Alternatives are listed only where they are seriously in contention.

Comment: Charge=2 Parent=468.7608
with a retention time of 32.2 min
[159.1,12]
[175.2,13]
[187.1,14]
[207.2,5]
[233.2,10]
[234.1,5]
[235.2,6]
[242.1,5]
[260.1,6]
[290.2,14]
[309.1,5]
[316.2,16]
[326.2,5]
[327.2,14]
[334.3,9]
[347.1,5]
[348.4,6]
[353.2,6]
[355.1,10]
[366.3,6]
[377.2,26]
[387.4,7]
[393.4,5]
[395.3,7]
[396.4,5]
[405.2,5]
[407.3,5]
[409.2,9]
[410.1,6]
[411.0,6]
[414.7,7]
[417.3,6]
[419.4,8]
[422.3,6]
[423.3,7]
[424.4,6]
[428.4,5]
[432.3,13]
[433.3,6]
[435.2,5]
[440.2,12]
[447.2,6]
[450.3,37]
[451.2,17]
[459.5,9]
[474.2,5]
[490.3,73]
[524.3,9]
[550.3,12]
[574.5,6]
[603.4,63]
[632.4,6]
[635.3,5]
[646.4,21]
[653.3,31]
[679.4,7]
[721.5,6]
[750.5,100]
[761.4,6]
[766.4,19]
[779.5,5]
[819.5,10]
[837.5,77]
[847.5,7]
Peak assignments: {"y1": 175.2, "y2": 290.2, "y3": 377.2, "y4": 490.3, "y5": 603.4, "y6": 750.5, "y7": 837.5, "y7²⁺": 419.4, "b2": 187.1, "b3": 334.3, "y7-H2O": 819.5, "b3-H2O": 316.2, "a2": 159.1}
Putative IDs:
1) VSFLISDR | 0.99
Mass error: -0.6 ppm
Bonds covered: 7 of 7
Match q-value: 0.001
Order not shown by the fragments: none

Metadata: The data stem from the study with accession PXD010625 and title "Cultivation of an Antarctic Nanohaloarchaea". Conditions of this sample: run type: fraction series; organism: Candidatus Nanohaloarchaeum antarcticus with Halorubrum lacusprofundi (enrichment co-culture); material: cells (whole cell protein extract); extract: SDS-PAGE gel slice, in-gel trypsin digest; fraction: gel slice 175-315 kDa. Digestion of the proteins employed trypsin. Instrument used: Orbitrap Fusion Lumos. Fragments were measured at unit resolution, so match them within 0.5 m/z.